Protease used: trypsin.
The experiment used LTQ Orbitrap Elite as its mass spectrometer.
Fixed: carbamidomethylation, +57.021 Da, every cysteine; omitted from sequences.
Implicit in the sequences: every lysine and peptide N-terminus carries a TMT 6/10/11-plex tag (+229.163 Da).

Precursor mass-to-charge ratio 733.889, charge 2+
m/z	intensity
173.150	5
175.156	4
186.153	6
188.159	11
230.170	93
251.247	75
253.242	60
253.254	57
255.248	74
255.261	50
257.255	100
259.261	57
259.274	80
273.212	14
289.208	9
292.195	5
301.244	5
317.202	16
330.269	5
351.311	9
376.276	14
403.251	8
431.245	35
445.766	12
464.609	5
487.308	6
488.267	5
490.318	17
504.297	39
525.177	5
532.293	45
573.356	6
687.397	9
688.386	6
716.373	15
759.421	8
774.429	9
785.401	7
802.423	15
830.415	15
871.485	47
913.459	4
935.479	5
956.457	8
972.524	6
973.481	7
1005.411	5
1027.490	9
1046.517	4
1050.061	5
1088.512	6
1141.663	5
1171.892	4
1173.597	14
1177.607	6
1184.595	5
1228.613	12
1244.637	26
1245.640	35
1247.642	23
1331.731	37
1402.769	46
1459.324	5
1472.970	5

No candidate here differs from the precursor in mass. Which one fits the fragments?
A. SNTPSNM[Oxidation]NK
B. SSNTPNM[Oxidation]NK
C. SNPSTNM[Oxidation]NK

Option A: SNTPSNM[Oxidation]NK.

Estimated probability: 99%
Interpreted peaks: intact tag 230.170 | a1 289.208 | b1 317.202 | y1 376.276 | a2 403.251 | b2 431.245 | y2 490.318 | a3 504.297 | b3 532.293 | y3-CH4SO 573.356 | y4-CH4SO 687.397 | b5 716.373 | y5-CH4SO 774.429 | a6 802.423 | b6 830.415 | y6-CH4SO 871.485 | b7-CH4SO 913.459 | y6 935.479 | y7-CH4SO 972.524